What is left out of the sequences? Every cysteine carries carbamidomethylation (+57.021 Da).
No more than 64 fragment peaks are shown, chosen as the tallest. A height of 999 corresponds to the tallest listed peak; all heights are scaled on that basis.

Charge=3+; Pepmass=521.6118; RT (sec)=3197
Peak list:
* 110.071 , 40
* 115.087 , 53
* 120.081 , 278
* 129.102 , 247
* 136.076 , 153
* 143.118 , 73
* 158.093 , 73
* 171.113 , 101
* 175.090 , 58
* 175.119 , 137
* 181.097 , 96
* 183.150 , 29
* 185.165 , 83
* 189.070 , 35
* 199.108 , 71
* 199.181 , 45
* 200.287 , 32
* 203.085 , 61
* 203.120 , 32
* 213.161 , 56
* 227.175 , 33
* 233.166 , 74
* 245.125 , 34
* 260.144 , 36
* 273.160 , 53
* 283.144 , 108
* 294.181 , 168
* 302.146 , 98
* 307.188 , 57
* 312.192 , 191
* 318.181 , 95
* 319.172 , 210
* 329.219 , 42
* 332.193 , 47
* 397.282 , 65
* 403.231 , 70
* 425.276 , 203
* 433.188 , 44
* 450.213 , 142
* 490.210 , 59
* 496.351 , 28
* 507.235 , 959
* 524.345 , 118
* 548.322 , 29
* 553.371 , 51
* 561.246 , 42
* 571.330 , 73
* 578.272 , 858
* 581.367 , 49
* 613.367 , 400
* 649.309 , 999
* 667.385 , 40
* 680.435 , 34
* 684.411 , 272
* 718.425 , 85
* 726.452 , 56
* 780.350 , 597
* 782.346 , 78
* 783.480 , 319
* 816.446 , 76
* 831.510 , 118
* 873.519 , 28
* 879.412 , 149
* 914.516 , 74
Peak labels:
m/z 175.12: y(1) +R
m/z 319.17: y(3) +GS
m/z 450.21: y(4) +M
m/z 507.24: y(5) +G
m/z 578.27: y(6) +A
m/z 649.31: y(7) +A
m/z 780.35: y(8) +M
m/z 879.41: y(9) +V
m/z 260.14: b(2) +MK
m/z 571.33: b(5) +PTL
m/z 684.41: b(6) +L
m/z 783.48: b(7) +V
m/z 914.52: b(8) +M
m/z 158.09: y(1)-NH3
m/z 245.13: y(2)-NH3
m/z 302.15: y(3)-NH3
m/z 433.19: y(4)-NH3
m/z 490.21: y(5)-NH3
m/z 561.25: y(6)-NH3
m/z 667.39: b(6)-NH3
m/z 175.09: int. MA-CO
m/z 181.10: int. PT-H2O
m/z 185.17: int. LV-CO
m/z 189.07: int. GM
m/z 199.11: int. PT
m/z 199.18: int. LL-CO
m/z 203.09: int. MA
m/z 213.16: int. LV
m/z 227.18: int. LL
m/z 294.18: int. PTL-H2O
m/z 312.19: int. PTL
m/z 425.28: int. PTLL
m/z 524.35: int. PTLLV
Call: MKPTLLVMAAGMGSR
Match confidence: 98%
Other candidates: none close
Intensity explained: 71%
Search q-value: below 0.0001
Precursor neutral mass: 1561.814 Da
Residues the ladder does not order: M1-K2, P3-L5, G13-S14
Probable second peptide in the scan: VAFLPLAQGK, 2+, precursor 522.32. Ions: b(2) 171.11, b(3) 318.18, y(3) 332.19, y(4) 403.23, y(6) 613.37, y(7) 726.45, y(8) 873.52

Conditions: The protease used was trypsin. The mass spectrometer was Q Exactive.